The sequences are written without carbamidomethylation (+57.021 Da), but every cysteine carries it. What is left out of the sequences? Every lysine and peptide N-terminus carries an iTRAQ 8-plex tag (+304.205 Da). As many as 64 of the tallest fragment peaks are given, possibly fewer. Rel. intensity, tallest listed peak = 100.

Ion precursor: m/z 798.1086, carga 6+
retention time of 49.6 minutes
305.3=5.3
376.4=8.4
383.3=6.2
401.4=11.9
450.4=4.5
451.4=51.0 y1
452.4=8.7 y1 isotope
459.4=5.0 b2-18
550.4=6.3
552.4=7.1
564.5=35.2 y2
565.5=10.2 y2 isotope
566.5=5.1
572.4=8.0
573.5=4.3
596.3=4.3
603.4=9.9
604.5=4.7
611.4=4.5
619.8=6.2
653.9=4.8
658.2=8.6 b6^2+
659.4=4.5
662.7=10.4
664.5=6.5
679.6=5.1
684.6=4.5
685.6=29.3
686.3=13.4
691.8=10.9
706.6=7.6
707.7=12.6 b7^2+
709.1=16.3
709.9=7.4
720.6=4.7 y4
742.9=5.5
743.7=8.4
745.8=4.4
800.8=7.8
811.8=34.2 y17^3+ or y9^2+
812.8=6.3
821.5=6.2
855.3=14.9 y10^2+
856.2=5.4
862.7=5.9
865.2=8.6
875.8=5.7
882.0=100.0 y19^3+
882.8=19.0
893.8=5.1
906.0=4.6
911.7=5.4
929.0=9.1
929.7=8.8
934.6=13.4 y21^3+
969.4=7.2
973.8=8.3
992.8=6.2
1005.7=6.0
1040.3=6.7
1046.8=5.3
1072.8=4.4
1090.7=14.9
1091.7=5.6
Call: TAEEM[Oxidation]KVAENGAQSAPLPLEGVDISPKQDEGVLK
How sure: very likely, 90%
Not ruled out: none
Mods: oxidation on M5
Formula: C180[13C]28H348N52[15N]4O68S
Mass error: +0.9 ppm
Matched intensity: 43%
Bond coverage: 8 of 33
Protein match: Peptidyl-prolyl cis-trans isomerase FKBP4 (Fkbp4, Q9QVC8)
Location: 2-35
Residues the ladder does not order: T1-K6, A8-Q13, S14-A15, P16-I24, S25-E30, G31-V32

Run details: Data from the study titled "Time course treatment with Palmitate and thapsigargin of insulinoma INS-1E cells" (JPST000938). The sample originates from Rattus rattus. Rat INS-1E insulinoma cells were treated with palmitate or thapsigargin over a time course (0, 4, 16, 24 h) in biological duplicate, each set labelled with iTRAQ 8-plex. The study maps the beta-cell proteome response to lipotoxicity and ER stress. The sample: material: INS-1E insulinoma cells; strain: INS-1E. Digestion: trypsin. Run on LTQ Orbitrap Velos, fragmented with CID. Fragment masses are of low resolution, good to about 0.5 m/z.